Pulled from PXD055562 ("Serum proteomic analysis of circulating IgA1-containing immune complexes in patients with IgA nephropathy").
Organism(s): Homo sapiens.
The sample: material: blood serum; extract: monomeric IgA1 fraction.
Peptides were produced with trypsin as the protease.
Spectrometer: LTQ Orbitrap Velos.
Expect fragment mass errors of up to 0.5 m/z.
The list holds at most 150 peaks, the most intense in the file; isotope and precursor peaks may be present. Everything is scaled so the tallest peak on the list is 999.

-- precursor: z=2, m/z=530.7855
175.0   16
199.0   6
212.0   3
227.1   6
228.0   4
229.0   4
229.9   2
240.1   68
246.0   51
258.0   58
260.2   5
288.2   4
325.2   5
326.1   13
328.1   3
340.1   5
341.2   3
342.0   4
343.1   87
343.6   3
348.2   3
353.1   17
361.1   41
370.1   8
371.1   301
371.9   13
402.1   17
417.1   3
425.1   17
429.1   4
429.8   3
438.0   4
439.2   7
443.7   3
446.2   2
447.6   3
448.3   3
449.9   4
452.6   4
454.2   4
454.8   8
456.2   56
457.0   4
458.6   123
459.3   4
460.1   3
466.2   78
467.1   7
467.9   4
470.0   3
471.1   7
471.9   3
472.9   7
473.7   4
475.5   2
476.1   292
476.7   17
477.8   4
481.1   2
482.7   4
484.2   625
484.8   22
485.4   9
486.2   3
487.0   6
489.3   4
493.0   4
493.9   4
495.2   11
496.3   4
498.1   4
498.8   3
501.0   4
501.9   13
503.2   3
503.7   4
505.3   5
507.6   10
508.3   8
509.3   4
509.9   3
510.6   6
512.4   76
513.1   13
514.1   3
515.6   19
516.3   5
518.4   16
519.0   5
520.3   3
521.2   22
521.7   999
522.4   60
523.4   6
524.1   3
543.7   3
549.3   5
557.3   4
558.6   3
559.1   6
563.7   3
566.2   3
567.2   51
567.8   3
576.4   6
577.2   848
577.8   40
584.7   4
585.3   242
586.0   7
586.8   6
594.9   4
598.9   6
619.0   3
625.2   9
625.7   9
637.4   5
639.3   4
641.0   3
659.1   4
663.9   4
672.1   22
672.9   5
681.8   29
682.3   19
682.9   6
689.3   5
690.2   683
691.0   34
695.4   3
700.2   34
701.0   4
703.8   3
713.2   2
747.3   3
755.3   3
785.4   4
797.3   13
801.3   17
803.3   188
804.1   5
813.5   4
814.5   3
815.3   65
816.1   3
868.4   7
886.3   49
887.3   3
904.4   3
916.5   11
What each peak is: nothing assigned
Peptide call: no confident match
Observed mass: 1059.556 Da